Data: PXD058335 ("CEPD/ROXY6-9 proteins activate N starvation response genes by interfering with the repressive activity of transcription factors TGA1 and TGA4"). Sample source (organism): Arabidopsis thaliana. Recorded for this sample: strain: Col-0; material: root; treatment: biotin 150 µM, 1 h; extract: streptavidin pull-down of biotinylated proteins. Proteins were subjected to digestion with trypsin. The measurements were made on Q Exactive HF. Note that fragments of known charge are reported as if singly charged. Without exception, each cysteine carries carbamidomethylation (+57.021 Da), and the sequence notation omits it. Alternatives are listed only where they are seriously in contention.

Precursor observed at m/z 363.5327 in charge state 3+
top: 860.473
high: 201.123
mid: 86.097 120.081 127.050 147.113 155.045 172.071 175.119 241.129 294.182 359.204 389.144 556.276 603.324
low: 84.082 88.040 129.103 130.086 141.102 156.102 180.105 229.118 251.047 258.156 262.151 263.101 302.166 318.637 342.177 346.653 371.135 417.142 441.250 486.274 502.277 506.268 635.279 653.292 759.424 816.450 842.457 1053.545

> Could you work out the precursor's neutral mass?
Neutral mass: 1087.576 Da; formula: (m/z − 1.00728) × 3.

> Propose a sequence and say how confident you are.
1. DITRPFPSR: 99%

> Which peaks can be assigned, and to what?
imm L/I 86.097
a1 88.040
imm F 120.081
y1 175.119
y3++ 180.105
a2 201.123
b2 229.118
int(TR) 258.156
y2 262.151
y5++ 302.166
y3-NH3 342.177
y3 359.204
int(TRPF) 502.277
y4 506.268
y5 603.324
y6 759.424
y7-H2O 842.457
y7 860.473

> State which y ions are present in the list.
y1, y2, y3, y4, y5, y6 and y7.

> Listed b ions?
b2.

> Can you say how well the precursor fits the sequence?
The m/z should be 363.5331 in theory, so the error is -1.1 ppm.

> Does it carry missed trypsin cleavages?
Count: 0.